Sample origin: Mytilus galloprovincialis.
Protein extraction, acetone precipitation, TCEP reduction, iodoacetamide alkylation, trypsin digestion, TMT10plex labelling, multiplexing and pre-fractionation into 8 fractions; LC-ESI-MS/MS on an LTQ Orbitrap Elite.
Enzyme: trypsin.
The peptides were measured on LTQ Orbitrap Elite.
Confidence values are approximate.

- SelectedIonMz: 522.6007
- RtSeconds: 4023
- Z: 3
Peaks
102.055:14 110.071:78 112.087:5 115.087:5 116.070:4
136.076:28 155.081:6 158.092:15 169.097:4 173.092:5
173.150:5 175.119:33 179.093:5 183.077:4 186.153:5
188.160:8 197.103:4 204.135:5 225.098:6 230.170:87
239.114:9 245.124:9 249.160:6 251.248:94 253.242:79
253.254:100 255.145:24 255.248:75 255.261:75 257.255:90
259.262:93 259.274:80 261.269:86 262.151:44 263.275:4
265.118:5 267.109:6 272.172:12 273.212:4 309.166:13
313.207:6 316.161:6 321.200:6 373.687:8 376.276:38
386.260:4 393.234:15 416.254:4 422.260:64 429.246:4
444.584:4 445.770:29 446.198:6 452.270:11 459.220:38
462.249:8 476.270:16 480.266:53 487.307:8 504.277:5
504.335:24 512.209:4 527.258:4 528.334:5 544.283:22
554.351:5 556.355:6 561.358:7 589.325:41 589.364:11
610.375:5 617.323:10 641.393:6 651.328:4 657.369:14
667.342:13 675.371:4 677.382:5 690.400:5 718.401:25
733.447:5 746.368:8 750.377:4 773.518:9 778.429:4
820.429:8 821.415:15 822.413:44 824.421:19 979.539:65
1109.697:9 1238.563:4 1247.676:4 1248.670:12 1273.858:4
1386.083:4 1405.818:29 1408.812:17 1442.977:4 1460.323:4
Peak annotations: 102.055: imm. E; 110.071: imm. H; 112.087: imm. R-NH3; 136.076: imm. Y; 158.092: y1-NH3; 175.119: y1; 230.170: tag ion; 255.145: y2-NH3; 272.172: y2; 309.166: b3++; 373.687: b4++; 393.234: b1; 452.270: a2; 480.266: b2; 527.258: y5-NH3; 544.283: y5; 589.325: a3; 617.323: b3; 657.369: y6; 746.368: b4; 820.429: y7
Likeliest peptide: (tmt)-YSHEYLGNTPR (confidence 99%)
Formula: C67[13C]4H105N18[15N]O21 | Theoretical neutral mass: 1564.7837 Da | Precursor error: -2.2 ppm | Intensity explained: 24% | Residues the ladder does not order: G7-T9